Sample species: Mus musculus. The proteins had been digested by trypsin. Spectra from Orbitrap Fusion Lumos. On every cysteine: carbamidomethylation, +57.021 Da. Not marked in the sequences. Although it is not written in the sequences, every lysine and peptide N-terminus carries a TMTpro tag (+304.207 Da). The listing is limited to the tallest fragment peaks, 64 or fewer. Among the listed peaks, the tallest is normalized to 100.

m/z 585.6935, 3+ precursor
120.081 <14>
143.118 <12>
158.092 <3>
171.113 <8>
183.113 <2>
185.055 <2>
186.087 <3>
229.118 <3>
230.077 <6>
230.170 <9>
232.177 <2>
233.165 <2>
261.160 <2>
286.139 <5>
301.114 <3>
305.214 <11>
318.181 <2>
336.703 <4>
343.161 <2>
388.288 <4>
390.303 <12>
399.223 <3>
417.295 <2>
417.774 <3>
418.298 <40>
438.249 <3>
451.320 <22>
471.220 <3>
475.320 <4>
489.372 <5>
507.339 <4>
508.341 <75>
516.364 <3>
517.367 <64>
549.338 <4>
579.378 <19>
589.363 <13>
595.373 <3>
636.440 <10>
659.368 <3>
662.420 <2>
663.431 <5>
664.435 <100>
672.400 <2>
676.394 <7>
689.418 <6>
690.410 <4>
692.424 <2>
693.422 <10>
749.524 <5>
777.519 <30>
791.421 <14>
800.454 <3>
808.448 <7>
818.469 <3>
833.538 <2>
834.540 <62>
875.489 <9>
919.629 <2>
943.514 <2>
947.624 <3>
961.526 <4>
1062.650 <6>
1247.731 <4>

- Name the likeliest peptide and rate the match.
  LVFLGLDNAGK
Certainty: 0.99
Other contenders: none

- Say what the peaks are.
  451.320: y1 | 508.341: y2 | 579.378: y3 | 693.422: y4 | 808.448: y5 | 418.298: b1 | 517.367: b2 | 664.435: b3 | 777.519: b4 | 834.540: b5 | 947.624: b6 | 1062.650: b7 | 1247.731: b9 | 676.394: y4-NH3 | 791.421: y5-NH3 | 961.526: y7-NH3 | 390.303: a1 | 489.372: a2 | 636.440: a3 | 749.524: a4 | 919.629: a6 | 143.118: internal LG-CO | 158.092: internal NA-CO | 171.113: internal LG | 186.087: internal NA | 229.118: internal LD | 230.077: internal DN | 233.165: internal FL-CO | 261.160: internal FL | 286.139: internal GLD | 301.114: internal DNA | 318.181: internal FLG | 343.161: internal LDN | 399.223: internal LGLD | 120.081: imm. F | 305.214: cleaved tag